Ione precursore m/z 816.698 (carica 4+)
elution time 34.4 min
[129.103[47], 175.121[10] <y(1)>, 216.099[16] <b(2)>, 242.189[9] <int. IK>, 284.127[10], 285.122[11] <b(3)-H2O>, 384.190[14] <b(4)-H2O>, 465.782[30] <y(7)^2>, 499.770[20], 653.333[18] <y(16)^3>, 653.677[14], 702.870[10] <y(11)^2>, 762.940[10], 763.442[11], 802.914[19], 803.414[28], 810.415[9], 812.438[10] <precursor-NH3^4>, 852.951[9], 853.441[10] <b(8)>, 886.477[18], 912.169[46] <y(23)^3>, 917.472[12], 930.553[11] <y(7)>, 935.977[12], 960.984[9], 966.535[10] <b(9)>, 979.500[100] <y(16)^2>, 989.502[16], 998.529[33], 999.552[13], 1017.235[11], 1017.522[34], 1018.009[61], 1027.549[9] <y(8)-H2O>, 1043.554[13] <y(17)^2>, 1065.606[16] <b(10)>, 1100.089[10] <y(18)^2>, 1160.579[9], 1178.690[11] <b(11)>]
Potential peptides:
1) SQSVKPPELVIKPVQNDMEVDIPEFLRR: 90%
PTMs: none
Elemental formula: C145H239N39O44S
Calculated monoisotopic mass: 3262.7384 Da
Intensity explained: 47%
Backbone bonds with an ion: 10 of 27
Source protein: Cell division protein FtsZ (ftsZ, A0A8S0WHS3)
Protein's organism: Acididesulfobacillus acetoxydans
Observed mass: 3262.763 Da
Order not shown by the fragments: S1-Q2, S3-K5, P6-E8, P13-D17, M18-D21, I22-R27

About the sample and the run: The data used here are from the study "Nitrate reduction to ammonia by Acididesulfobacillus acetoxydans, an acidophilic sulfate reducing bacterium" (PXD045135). The sample comes from Acididesulfobacillus acetoxydans. Sample conditions: strain: DSM 29876; material: cells; medium: anoxic basal medium with glycerol and yeast extract; time: mid-exponential phase; treatment: nitrate as electron acceptor (20 mM nitrate). Peptides were generated by digestion with trypsin. These are HCD spectra acquired on Orbitrap Exploris 480.